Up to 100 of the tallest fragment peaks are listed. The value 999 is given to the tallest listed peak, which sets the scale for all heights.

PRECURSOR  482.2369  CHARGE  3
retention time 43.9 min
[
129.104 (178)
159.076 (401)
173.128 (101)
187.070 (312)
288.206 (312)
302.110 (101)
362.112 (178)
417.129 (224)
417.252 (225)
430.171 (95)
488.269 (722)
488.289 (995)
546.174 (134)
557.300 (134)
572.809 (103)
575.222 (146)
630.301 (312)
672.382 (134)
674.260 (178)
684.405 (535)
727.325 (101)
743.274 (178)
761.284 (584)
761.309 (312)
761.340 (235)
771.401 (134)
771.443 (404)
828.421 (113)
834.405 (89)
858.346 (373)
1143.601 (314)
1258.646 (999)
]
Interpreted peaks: 288.206 y2 +LR | 417.252 y3 +E | 488.289 y4 +A | 684.405 y6 +PV | 771.443 y7 +S | 1143.601 y10 +DEK | 1258.646 y11 +D | 187.070 b2 +DA | 417.129 b4 +DD | 546.174 b5 +E | 674.260 b6 +K | 761.284 b7 +S | 858.346 b8 +P | 743.274 b7-H2O | 159.076 a2
Leading candidate: DADDEKSPVAELR
Probability: 99%
Lower-ranked matches: none
Formula: C59H97N17O25 | Calculated mass: 1443.6842 Da | Matched intensity: 66% | Cleavages seen: 10 of 12 | Neutral mass: 1443.689 Da | Stretches of unproven order: D1-A2, L12-R13

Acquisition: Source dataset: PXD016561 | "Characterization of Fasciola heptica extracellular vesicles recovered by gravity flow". Sample species: Fasciola hepatica. The study characterises the protein cargo of extracellular vesicles released in vitro by adult Fasciola hepatica and isolated by a gravity flow dialysis method, comparing it with vesicles from differential centrifugation, and tests their immunomodulatory effects on murine dendritic cells. The deposited data are a shotgun proteomics identification of the gravity-flow vesicles. Conditions of this sample: material: extracellular vesicles from excretory-secretory products; time: adult stage, 5 h culture; extract: gravity flow dialysis isolation. Protein digestion was performed with trypsin.